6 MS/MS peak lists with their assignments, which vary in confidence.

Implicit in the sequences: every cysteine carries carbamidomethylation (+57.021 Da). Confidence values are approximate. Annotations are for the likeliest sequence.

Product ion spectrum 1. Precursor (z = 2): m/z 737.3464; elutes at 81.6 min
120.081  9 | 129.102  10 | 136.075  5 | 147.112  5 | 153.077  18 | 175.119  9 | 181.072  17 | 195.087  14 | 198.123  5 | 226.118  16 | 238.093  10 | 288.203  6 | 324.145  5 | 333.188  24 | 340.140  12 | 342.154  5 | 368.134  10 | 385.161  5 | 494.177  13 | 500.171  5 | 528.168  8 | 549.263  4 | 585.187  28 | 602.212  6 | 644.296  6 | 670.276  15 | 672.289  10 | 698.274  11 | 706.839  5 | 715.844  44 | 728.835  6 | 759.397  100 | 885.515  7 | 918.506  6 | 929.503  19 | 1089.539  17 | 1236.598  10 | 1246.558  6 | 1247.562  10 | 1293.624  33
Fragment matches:
175.12,y1 +R
333.19,y3 +TG
549.26,y5 +TD
759.40,y7 +PI
929.50,y9 +GI
1089.54,y10 +C
1236.60,y11 +F
1293.62,y12 +G
181.07,b1 +[Carbamyl]-H
238.09,b2 +G
385.16,b3 +F
602.21,b5 +CG
153.08,a1
728.84,precursor-NH3++
120.08,immonium F
Candidate sequences:
- [Carbamyl]-HGFCGIPITDTGR (90%)
Precursor mass error: -3.3 ppm; Species: Homo sapiens

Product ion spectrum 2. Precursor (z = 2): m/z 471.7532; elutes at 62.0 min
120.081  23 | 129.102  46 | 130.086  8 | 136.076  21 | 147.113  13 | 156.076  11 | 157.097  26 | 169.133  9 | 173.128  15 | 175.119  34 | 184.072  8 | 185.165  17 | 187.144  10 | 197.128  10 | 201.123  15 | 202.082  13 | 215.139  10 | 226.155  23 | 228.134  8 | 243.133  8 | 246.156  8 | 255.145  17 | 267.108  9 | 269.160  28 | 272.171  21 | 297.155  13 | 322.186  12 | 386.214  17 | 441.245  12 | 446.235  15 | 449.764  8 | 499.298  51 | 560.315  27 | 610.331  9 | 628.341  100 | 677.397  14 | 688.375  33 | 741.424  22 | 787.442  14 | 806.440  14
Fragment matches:
175.12,y1 +R
272.17,y2 +P
386.21,y3 +N
499.30,y4 +I
628.34,y5 +E
741.42,y6 +I
202.08,b2 +[Carbamyl]-GT
255.15,y2-NH3
610.33,y5-H2O
184.07,b2-H2O
297.16,b3-H2O
Candidate sequences:
- [Carbamyl]-GTIEINPR (85%)
Precursor mass error: -1.3 ppm; Species: Homo sapiens

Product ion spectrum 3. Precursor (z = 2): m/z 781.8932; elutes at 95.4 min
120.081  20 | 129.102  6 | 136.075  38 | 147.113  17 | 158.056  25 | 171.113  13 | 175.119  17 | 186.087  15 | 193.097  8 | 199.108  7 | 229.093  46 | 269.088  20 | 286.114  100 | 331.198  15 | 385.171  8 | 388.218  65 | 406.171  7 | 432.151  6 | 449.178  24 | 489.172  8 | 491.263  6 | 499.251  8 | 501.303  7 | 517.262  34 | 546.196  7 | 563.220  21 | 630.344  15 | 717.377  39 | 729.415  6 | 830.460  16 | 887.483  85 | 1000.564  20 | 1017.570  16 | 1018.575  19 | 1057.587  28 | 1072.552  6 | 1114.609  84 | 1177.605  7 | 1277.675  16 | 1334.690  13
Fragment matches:
147.11,y1 +K
331.20,y3 +PS
388.22,y4 +G
517.26,y5 +E
630.34,y6 +I
717.38,y7 +S
830.46,y8 +L
887.48,y9 +G
1000.56,y10 +L
1057.59,y11 +G
1114.61,y12 +G
1277.68,y13 +Y
1334.69,y14 +G
158.06,b1 +[Carbamyl]-N
229.09,b2 +A
286.11,b3 +G
449.18,b4 +Y
563.22,b6 +GG
129.10,y1-H2O
499.25,y5-H2O
269.09,b3-NH3
432.15,b4-NH3
489.17,b5-NH3
546.20,b6-NH3
171.11,internal-GL
136.08,immonium Y
Candidate sequences:
- [Carbamyl]-NAGYGGLGLSIEGPSK (75%)

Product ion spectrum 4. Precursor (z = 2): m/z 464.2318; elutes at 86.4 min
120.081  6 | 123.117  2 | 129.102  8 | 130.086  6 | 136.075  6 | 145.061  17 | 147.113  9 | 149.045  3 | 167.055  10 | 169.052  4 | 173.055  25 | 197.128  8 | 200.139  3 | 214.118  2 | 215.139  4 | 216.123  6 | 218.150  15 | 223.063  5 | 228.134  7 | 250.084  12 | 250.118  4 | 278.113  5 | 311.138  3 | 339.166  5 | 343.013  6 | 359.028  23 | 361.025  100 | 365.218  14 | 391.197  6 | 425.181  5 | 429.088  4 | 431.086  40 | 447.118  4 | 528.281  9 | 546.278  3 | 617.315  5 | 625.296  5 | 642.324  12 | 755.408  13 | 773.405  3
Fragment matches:
147.11,y1 +K
218.15,y2 +A
365.22,y3 +F
528.28,y4 +Y
642.32,y5 +N
755.41,y6 +L
173.06,b1 +[Carbamyl]-E
129.10,y1-H2O
130.09,y1-NH3
200.14,y2-H2O
625.30,y5-NH3
145.06,a1
391.20,internal-LNY
425.18,internal-NYF
120.08,immonium F
136.08,immonium Y
Candidate sequences:
- [Carbamyl]-ELNYFAK (90%)
Precursor mass error: -0.8 ppm; Species: Homo sapiens

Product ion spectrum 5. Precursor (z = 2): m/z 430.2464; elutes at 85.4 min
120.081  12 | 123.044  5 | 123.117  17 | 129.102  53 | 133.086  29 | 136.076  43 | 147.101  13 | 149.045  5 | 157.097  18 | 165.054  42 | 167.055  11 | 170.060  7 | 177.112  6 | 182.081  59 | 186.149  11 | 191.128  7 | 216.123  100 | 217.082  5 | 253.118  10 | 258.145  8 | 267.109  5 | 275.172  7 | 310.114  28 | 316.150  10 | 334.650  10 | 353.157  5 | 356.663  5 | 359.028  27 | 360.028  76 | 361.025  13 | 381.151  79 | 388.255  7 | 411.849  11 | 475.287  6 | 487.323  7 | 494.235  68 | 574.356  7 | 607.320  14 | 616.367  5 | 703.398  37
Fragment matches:
275.17,y2 +QK
388.26,y3 +L
487.32,y4 +V
616.37,y5 +E
703.40,y6 +S
157.10,b1 +[Carbamyl]-I
258.15,y2-NH3
129.10,a1
Candidate sequences:
- [Carbamyl]-ISEVLQK (75%)

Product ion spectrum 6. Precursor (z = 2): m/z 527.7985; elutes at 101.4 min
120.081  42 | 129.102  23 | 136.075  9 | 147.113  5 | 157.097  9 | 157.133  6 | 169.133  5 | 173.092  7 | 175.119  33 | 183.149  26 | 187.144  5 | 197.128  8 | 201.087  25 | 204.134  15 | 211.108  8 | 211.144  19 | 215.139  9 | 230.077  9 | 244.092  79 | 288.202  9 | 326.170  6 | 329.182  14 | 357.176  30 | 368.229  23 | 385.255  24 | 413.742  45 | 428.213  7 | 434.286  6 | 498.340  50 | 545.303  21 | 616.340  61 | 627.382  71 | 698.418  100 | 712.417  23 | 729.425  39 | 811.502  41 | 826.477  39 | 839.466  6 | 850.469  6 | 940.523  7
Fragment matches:
175.12,y1 +R
288.20,y2 +L
385.26,y3 +P
498.34,y4 +L
627.38,y5 +E
698.42,y6 +A
811.50,y7 +L
244.09,b2 +[Carbamyl]-AE
357.18,b3 +L
428.21,b4 +A
368.23,y3-NH3
329.18,a3
173.09,internal-AE-CO
183.15,internal-LP-CO
201.09,internal-AE
211.14,internal-LP
Candidate sequences:
- [Carbamyl]-AELAELPLR (85%)
Precursor mass error: +0.6 ppm; Species: Homo sapiens

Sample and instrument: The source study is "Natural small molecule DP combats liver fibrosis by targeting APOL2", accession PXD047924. This sample is of Homo sapiens origin. The sample: strain: LX-2; material: hepatic stellate cells (live-cell labeling); comparison: 10 µM DP-PT probe versus no-probe control. Enzyme used for proteolysis: trypsin. The spectra come from Q Exactive, and fragmentation was by HCD.